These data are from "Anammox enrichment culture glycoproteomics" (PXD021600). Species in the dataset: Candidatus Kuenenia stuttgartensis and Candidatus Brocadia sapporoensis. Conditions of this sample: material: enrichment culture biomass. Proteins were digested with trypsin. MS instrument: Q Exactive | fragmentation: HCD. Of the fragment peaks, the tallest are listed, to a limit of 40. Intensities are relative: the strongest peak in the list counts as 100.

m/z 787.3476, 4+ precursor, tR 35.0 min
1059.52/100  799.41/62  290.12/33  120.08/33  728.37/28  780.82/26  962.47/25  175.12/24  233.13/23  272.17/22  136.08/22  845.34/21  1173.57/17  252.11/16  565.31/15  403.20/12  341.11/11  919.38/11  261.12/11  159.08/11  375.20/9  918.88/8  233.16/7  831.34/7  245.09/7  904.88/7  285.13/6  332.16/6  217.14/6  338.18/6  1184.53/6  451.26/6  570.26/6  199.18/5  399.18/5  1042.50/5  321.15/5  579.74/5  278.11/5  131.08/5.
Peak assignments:
- 120.08: immonium F
- 131.08: a2
- 136.08: immonium Y
- 159.08: b2
- 175.12: y1
- 233.13: internal-PY-CO
- 252.11: internal-HN
- 261.12: internal-PY
- 278.11: internal-YN
- 285.13: internal-FH
- 290.12: b3
- 321.15: y2-NH3
- 332.16: internal-PYA
- 338.18: y2
- 375.20: a4
- 399.18: internal-FHN
- 403.20: b4
- 451.26: y3
- 565.31: y4
- 728.37: y5
- 799.41: y6
- 962.47: y7
- 1042.50: y8-NH3
- 1059.52: y8
- 1173.57: y9
First choice: TGMIIFSGSPEGVMDEFHNPYAYNLYR + a calcium ion in place of two protons (+37.947 Da) (site open)
Probability: 40%
Lower-ranked matches: none
Neutral mass: 3145.361 Da